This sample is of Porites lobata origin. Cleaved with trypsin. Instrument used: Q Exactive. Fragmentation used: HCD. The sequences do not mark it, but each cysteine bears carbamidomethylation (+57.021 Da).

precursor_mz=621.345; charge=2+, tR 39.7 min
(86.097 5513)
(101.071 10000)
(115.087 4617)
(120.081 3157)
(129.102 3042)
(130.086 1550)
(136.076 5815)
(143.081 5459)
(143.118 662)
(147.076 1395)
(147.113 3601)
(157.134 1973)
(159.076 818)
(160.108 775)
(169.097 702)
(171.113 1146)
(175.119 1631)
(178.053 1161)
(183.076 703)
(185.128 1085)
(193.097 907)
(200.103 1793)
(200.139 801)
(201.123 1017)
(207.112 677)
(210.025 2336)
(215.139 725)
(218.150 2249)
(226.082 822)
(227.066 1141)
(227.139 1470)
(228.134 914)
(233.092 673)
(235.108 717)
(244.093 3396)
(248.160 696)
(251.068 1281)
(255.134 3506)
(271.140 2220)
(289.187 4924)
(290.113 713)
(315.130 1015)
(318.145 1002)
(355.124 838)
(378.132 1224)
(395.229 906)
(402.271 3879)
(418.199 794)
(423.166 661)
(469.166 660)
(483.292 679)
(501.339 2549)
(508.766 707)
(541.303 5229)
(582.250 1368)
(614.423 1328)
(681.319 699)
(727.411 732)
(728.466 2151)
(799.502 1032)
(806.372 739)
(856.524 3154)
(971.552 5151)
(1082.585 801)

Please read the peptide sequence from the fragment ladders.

The precursor's neutral mass is 1240.675 Da, given m/z 621.345 and charge 2+.

Here is the y series, read from the C-terminus and starting from water plus a proton (19.018):
y1 147.113: +128.095 = K
y2 218.150: +71.037 = A
y3 289.187: +71.037 = A
y4 402.271: +113.084 = L/I
y5 501.339: +99.068 = V
y6 614.423: +113.084 = L/I
y7 728.466: +114.043 = N
y8 799.502: +71.036 = A
y9 856.524: +57.022 = G
y10 971.552: +115.028 = D
Delta mass, final y ion to intact peptide (MH+): 270.13 = a mass that would fit N + R

b series read N-terminus first; origin at a proton (1.007):
b2 143.081: +142.074 = a gap consistent with A + A
b3 271.140: +128.059 = Q

Reading, N- to C-terminus: [gap 142.074]QDGANLVLAAK (unresolved stretches are given as masses). I and L are not distinguished.

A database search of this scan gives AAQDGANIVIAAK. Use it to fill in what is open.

AA weighs 142.074, for the gap of 142.074.
Whole peptide: calculated 1240.678 Da, measured 1240.675.

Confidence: 0.99
Peak labels: 86.097 Imm-L/I, 101.071 Imm-Q, 115.087 a2, 129.102 y1-H2O, 130.086 y1-NH3, 143.081 b2, 147.113 y1, 157.134 internal-IA-CO, 185.128 internal-IA, 200.103 internal-AQ, 200.139 y2-H2O, 201.123 y2-NH3, 218.150 y2, 228.134 internal-NI, 244.093 internal-QD, 271.140 b3, 289.187 y3, 315.130 internal-AQD, 402.271 y4, 501.339 y5, 541.303 y11-H2O^2+, 614.423 y6, 728.466 y7, 799.502 y8, 856.524 y9, 971.552 y10, 1082.585 y11-NH3